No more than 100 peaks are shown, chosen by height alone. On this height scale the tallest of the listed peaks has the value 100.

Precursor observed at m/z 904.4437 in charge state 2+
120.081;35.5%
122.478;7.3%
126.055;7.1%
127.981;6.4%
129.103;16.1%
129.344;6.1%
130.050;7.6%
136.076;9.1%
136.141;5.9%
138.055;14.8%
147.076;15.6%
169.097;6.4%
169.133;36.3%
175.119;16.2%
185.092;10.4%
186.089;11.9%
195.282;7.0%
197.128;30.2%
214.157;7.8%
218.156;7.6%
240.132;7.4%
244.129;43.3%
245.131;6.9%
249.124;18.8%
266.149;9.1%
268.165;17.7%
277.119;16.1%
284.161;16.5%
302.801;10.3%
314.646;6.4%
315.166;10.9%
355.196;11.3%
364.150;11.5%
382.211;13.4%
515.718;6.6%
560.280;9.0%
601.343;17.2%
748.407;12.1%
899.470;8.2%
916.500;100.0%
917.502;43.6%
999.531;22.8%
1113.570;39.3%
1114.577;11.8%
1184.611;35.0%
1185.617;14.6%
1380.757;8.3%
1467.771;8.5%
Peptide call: FESPVANM[Oxidation]PAFANQLR 90%
Modified residues: oxidation on M8
Theoretical neutral mass: 1806.8723 Da
Intensity explained: 55%
Cleavages seen: 7 of 15
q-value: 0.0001
From protein: chitinase (AFUA_7G05140, Q4WGI4)
Location: 173-188
Observed mass: 1806.873 Da
Specificity: one end was not made by the enzyme
Peak annotations: Imm-F = 120.081, y1 = 175.119, a2 = 249.124, int(SPV-H2O) = 266.149, int(PVA) = 268.165, b2 = 277.119, int(SPV) = 284.161, int(SPVA) = 355.196, b3 = 364.150, int(PVAN) = 382.211, b5 = 560.280, y5 = 601.343, y6 = 748.407, y8-NH3 = 899.470, y8 = 916.500, y8 M+1 = 917.502, y9-CH4SO = 999.531, y11-CH4SO = 1184.611, y11-CH4SO M+1 = 1185.617, y14-CH4SO = 1467.771

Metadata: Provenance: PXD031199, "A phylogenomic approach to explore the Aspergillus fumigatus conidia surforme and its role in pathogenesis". Sample details: material: conidial surface peptides (trypsin shaving); medium: potato dextrose agar. enzyme=trypsin. For these measurements the instrument was Q Exactive HF.